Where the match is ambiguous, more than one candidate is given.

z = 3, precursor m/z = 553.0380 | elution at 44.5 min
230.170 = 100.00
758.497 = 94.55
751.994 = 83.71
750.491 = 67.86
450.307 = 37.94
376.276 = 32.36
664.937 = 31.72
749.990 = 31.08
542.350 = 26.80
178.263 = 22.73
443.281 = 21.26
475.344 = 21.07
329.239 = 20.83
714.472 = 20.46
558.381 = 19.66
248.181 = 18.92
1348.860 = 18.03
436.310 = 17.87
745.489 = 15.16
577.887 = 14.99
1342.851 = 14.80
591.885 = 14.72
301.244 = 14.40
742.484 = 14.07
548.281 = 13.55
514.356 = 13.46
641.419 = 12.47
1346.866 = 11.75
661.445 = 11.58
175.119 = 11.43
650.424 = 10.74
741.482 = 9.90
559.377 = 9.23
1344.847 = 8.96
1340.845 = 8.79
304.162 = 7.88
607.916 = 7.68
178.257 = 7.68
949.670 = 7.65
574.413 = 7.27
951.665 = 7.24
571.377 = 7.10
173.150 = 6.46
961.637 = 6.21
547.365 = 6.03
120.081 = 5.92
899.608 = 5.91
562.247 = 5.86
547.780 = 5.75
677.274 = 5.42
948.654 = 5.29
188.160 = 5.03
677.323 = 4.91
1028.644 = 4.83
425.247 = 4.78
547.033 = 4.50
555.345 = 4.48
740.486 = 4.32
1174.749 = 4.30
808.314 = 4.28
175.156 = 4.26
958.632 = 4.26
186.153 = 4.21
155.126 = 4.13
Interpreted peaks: 376.276 [y1 +K[TMT6plex]], 475.344 [y2 +V], 574.413 [y3 +V], 661.445 [y4 +S], 758.497 [y5 +P], 558.381 [y6(2+) +K[TMT6plex]], 607.916 [y7(2+) +V], 664.937 [y8(2+) +N], 329.239 [b1 +[TMT6plex]-V], 443.281 [b2 +N], 542.350 [b3 +V], 899.608 [b4 +K[TMT6plex]], 450.307 [b4(2+)], 591.885 [b7(2+) +PSV], 641.419 [b8(2+) +V], 740.486 [y5-H2O], 301.244 [a1], 514.356 [a3], 547.033 [precursor-H2O(3+)], 547.365 [precursor-NH3(3+)], 571.377 [NVK[TMT6plex] internal], 230.170 [tag ion]
First choice: [TMT6plex]-VNVK[TMT6plex]PSVVK[TMT6plex]
Reliability: confident
Modified residues: a TMT 6/10/11-plex tag on the N-terminus, a TMT 6/10/11-plex tag on K4 and a TMT 6/10/11-plex tag on K9
Mass error: +0.9 ppm
Cleavages seen: 8 of 8
Measured neutral mass: 1656.092 Da
Residues whose order the peaks leave open: none

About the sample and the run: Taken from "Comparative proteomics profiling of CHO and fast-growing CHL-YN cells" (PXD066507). Sample source (organism): Cricetulus griseus. Sample details: tmt channels: CHO-K1-IgG cells, CHL-YN-IgG cells, lung tissue (triplicates); fraction: 23. Enzyme used for proteolysis: trypsin. Measured on Orbitrap Fusion Lumos (HCD).